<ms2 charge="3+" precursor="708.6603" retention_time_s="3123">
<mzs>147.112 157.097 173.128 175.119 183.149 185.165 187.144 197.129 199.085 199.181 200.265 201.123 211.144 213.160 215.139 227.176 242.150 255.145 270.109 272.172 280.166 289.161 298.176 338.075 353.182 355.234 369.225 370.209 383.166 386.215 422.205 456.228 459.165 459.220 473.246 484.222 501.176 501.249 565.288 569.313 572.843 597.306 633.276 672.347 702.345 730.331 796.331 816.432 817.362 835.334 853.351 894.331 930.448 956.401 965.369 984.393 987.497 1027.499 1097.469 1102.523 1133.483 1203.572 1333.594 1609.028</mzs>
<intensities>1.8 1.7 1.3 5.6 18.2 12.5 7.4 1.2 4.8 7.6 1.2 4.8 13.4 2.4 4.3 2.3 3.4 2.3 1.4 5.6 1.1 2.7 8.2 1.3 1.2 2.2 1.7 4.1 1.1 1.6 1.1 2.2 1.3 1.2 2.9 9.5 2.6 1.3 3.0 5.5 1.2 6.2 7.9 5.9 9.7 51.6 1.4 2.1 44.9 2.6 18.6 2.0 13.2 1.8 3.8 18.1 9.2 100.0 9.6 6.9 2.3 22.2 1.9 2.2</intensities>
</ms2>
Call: AGPDC(+57.02)PPTGMIPLSPC(+57.02)SNPR - 99%
Mods: carbamidomethylation on C5 and carbamidomethylation on C16
Calculated monoisotopic mass: 2122.9598 Da
Precursor error: -0.4 ppm
Bond coverage: 13 of 19
Measured neutral mass: 2122.959 Da
Ions assigned:
- 1027.499: y9
- 730.331: y6
- 817.362: y7
- 853.351: b9
- 183.149: int(IP-CO)
- 984.393: b10
- 211.144: int(IP)
- 930.448: y8
- 1097.469: b11
- 484.222: int(PPTGM)
- 298.176: int(PLS)
- 633.276: y5
- 597.306: int(PPTGMI)
- 175.119: y1
- 272.172: y2
- 201.123: int(LS)
- 473.246: y4
- 501.176: b5
- 835.334: b9-H2O
- 255.145: y2-NH3
- 956.401: a10
- 386.215: y3
- 796.331: b8
- 270.109: int(GPD)
- 173.128: int(LS-CO)
- 459.165: int(PC(+57.02)SN)
- 353.182: int(PPTG)
- 280.166: int(PLS-H2O)

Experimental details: The sample was prepared from Schistosoma mansoni. Sample details: material: esophageal fragment; time: adult, 45 days after mouse infection. Proteolysis was carried out with trypsin.